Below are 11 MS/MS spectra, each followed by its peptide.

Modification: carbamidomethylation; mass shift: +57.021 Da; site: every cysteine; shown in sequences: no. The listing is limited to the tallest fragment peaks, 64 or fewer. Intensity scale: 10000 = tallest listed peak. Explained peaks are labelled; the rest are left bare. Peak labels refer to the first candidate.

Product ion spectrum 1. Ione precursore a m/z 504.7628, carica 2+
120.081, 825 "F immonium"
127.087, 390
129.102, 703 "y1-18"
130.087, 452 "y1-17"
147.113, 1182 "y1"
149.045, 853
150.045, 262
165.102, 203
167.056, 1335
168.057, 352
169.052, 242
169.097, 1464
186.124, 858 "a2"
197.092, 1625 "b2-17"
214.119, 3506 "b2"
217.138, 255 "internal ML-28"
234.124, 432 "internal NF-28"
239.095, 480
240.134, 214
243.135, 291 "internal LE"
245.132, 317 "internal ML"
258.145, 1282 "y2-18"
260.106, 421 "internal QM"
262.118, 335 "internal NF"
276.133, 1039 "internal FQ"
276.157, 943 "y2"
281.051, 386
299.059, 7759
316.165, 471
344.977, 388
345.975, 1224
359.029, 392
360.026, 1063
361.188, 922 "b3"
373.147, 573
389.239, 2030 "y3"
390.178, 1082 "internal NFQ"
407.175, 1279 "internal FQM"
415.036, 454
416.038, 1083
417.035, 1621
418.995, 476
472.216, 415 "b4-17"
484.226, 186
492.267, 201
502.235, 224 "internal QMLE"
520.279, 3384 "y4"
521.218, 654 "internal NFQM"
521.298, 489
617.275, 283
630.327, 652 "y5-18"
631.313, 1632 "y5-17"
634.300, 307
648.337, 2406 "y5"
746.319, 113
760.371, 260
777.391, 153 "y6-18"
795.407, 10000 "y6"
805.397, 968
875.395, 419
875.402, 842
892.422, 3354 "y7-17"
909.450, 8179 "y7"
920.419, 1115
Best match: VNFQMLEK - firm, 99%
Chemical formula: C45H73N11O13S; Bond coverage: 7 of 7; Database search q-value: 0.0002; Taxon: Trichoplusia ni; Order taken from the database: none

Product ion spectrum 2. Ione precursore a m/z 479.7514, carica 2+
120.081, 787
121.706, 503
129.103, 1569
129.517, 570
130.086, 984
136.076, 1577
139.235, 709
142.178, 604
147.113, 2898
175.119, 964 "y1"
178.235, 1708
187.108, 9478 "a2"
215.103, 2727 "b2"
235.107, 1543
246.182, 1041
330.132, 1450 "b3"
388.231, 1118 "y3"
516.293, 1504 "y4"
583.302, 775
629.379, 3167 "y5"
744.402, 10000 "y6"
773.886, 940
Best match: DVDLQVNR - firm, 99%
Chemical formula: C39H67N13O15; Bond coverage: 5 of 7; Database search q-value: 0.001; Order taken from the database: D1-V2, V6-N7

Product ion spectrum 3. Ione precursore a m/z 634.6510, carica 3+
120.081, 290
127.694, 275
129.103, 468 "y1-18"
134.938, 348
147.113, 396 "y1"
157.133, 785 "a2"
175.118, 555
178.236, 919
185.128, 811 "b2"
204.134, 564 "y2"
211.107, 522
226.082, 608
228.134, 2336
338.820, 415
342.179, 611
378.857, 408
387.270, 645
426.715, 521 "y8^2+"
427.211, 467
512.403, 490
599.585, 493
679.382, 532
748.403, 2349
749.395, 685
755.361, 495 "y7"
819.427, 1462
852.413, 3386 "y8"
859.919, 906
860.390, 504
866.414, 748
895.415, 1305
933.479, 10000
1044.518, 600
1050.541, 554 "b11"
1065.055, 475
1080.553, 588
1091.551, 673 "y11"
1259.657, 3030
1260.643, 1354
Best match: IAGYTHPAPAAPTEYSAGK - good, 90%
Chemical formula: C86H128N22O27; Bond coverage: 6 of 18; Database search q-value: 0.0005; Taxon: Trichoplusia ni; Order taken from the database: I1-A2, G3-A8, P9-A11, T13-A17

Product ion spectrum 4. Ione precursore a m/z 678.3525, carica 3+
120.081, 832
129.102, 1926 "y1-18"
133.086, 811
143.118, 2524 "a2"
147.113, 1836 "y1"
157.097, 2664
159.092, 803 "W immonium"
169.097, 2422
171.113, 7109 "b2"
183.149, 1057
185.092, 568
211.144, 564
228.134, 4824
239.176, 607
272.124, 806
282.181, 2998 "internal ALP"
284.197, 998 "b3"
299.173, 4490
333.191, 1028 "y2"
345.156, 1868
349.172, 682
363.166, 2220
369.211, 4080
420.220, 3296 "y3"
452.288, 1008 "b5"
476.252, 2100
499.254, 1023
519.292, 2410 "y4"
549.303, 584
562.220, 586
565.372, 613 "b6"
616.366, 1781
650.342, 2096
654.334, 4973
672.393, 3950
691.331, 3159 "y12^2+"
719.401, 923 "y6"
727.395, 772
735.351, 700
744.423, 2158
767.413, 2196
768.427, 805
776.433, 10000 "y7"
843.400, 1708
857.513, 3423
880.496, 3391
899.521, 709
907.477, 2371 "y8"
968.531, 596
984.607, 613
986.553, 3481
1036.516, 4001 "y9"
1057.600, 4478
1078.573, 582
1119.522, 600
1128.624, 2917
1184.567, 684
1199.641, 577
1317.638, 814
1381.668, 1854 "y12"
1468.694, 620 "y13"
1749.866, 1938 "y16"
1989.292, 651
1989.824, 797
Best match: VALPALSPTM(ox)EMGSIVSWK - firm, 99%
Chemical formula: C91H149N21O27S2; Bond coverage: 13 of 18; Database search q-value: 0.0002; Taxon: Trichoplusia ni; Order taken from the database: V1-A2, P4-A5, P8-M10, S14-I15

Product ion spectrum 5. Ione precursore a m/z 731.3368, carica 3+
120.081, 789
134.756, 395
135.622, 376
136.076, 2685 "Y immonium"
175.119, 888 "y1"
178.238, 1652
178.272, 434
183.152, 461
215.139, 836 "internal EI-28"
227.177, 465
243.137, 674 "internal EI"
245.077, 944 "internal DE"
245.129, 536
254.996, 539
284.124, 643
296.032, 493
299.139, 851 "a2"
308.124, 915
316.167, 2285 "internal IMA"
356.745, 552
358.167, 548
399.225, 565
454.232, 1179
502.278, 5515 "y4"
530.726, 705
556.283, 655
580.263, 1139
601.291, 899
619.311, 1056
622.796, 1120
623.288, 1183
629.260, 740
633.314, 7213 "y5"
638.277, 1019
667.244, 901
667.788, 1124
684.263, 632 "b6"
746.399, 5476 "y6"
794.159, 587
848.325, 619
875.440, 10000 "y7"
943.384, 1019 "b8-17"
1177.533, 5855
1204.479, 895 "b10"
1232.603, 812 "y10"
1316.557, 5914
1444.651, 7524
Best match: YYGGNEYIDEIEIMAQQR - good, 90%
Chemical formula: C96H142N24O33S; Bond coverage: 8 of 17; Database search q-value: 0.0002; Taxon: Trichoplusia ni; Order taken from the database: Y1-E6, Y7-I8, D9-E10, A15-Q17

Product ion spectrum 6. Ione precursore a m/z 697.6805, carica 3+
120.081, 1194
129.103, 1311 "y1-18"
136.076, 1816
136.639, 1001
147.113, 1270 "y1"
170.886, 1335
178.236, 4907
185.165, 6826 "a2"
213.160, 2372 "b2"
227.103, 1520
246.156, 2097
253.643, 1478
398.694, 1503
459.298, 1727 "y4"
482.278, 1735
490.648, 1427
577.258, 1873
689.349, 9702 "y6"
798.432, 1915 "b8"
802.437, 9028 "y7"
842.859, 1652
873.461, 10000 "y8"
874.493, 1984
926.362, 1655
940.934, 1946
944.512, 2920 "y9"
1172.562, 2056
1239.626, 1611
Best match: VINDTLAAM(ox)DSAALDDLQAK - good, 90%
Chemical formula: C87H147N23O34S; Bond coverage: 8 of 19; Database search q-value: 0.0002; Taxon: Trichoplusia ni; Order taken from the database: V1-I2, N3-A8, M9-S11, L17-A19

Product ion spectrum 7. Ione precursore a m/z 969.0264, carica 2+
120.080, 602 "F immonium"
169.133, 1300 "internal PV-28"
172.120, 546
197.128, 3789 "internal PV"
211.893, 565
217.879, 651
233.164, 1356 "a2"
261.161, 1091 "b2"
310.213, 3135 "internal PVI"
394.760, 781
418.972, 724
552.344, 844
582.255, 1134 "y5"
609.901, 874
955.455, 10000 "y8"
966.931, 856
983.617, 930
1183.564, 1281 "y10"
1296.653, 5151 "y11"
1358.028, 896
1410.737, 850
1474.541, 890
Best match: FLAPVIIEVPIYTSSCK - good, 90%
Chemical formula: C91H145N19O25S; Bond coverage: 5 of 16; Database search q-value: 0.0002; Taxon: Trichoplusia ni; Order taken from the database: F1-L2, A3-I6, E8-V9, P10-Y12, T13-K17

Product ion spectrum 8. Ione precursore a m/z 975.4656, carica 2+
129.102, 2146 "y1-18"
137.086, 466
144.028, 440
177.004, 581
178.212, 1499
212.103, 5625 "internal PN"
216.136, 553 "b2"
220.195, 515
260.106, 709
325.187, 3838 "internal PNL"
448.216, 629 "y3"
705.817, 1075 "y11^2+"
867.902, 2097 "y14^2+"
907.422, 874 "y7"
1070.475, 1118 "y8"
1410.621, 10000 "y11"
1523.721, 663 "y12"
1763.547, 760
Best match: SKPNLPENYQETTWDK - good, 90%
Chemical formula: C86H128N22O30; Bond coverage: 6 of 15; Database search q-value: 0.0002; Taxon: Trichoplusia ni; Order taken from the database: S1-K2, P3-N4, P6-N8, Q10-T13, W14-K16

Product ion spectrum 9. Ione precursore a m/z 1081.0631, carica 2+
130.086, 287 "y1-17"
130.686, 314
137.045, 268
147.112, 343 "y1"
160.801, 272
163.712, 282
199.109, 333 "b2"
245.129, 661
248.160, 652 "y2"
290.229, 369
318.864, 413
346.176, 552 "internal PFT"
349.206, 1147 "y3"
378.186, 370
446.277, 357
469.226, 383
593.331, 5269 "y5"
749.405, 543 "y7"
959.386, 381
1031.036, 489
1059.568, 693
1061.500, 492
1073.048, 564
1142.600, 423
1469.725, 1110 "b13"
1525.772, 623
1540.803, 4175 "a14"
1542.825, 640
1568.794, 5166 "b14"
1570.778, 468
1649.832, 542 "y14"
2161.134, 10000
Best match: TPAELEEERPFLGVPFTTK - good, 90%
Chemical formula: C99H153N23O31; Bond coverage: 8 of 18; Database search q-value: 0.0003; Taxon: Trichoplusia ni; Order taken from the database: T1-P2, A3-L5, E6-L12, P15-F16

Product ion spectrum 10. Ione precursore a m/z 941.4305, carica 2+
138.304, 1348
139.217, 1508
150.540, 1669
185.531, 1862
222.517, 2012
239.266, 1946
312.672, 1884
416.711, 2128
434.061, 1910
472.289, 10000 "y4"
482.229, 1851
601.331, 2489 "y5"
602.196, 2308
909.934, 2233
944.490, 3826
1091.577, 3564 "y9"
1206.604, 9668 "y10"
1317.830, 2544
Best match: (ac)-M(ox)EDNKDFETLEPSLR - good, 90%
Chemical formula: C79H124N20O31S; Bond coverage: 4 of 14; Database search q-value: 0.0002; Taxon: Trichoplusia ni; Order taken from the database: M1-K5, F7-L10, P12-R15

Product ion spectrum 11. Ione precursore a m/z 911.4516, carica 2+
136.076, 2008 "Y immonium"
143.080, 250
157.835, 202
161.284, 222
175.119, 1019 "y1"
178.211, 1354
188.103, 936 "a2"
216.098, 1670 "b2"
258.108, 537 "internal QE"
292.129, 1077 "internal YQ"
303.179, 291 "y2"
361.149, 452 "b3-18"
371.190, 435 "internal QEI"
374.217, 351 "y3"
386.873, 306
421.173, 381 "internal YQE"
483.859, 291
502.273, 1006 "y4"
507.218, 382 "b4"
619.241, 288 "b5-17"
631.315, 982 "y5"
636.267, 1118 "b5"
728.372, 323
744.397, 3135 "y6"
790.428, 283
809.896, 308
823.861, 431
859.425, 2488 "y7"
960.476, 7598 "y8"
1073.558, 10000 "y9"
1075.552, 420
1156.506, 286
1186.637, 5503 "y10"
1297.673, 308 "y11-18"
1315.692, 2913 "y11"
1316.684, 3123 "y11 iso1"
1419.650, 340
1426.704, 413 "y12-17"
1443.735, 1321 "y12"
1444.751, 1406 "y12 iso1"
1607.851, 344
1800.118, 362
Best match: NTYQEILTDLEQAQR - firm, 99%
Chemical formula: C77H124N22O29; Bond coverage: 13 of 14; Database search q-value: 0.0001; Order taken from the database: N1-T2

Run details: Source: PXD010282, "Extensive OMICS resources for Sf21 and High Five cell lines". Species in the dataset: Spodoptera frugiperda and Trichoplusia ni. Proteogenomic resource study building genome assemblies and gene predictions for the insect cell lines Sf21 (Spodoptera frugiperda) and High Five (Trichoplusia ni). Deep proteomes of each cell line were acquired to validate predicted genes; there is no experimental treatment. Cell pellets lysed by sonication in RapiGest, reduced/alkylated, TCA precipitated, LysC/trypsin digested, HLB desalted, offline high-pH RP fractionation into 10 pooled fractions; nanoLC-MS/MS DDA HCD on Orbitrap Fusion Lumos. The protease used was trypsin. Charge deconvolution was applied to those fragments whose charge was readable.